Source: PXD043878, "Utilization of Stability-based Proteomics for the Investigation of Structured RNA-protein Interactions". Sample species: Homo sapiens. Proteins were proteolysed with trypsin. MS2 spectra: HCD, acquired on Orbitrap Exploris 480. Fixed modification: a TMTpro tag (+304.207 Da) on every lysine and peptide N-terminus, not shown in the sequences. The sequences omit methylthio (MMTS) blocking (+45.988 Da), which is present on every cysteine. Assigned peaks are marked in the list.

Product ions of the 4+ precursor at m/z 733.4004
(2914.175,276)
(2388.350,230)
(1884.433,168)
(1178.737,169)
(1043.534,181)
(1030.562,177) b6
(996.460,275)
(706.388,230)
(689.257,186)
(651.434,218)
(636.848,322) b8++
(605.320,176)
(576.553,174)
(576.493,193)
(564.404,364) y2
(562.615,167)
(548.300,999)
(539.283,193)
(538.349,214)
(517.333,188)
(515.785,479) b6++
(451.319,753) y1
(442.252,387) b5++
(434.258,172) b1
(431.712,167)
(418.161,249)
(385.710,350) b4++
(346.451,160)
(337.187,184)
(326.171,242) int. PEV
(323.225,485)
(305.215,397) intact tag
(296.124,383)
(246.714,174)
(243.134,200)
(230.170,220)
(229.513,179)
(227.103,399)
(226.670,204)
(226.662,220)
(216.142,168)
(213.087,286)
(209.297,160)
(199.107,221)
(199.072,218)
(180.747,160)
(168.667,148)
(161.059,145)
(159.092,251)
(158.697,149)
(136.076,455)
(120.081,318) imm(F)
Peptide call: EAHQLFLEPEVLDPESVELK
ID confidence: probable
Theoretical neutral mass: 2929.5934 Da
Mass error: -7.1 ppm
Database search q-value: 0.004
Source protein: Flap endonuclease 1 (FEN1, P39748)
Protein positions: 278-297
Species: Homo sapiens
Stretches of unproven order: A2-Q4, L7-E8, P9-E18